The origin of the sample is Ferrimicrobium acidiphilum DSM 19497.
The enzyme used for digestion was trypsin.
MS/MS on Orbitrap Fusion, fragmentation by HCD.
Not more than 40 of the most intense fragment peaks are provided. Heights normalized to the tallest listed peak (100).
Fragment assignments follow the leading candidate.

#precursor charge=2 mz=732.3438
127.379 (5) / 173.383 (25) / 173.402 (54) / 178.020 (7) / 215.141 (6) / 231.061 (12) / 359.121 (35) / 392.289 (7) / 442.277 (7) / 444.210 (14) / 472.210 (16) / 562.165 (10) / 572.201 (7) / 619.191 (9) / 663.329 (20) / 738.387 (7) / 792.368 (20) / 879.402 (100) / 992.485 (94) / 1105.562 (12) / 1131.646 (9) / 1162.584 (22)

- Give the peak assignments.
  231.061 is b2, 359.121 is b4, 444.210 is a5, 472.210 is b5, 663.329 is y5, 792.368 is y6, 879.402 is y7, 992.485 is y8, 1105.562 is y9, 1162.584 is y10

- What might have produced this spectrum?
  DDAGLLSEC[Carbamidomethyl]SQLR
Certainty: 99%
Other possibilities: nothing close

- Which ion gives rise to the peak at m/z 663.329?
  Ion y5 is the peak at m/z 663.329: the last 5 residues (CSQLR), charge 1+.

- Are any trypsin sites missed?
  No site was missed.

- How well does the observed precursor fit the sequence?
  The error is +0.6 ppm relative to the theoretical m/z of 732.3434.

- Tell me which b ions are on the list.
  b2, b4 and b5.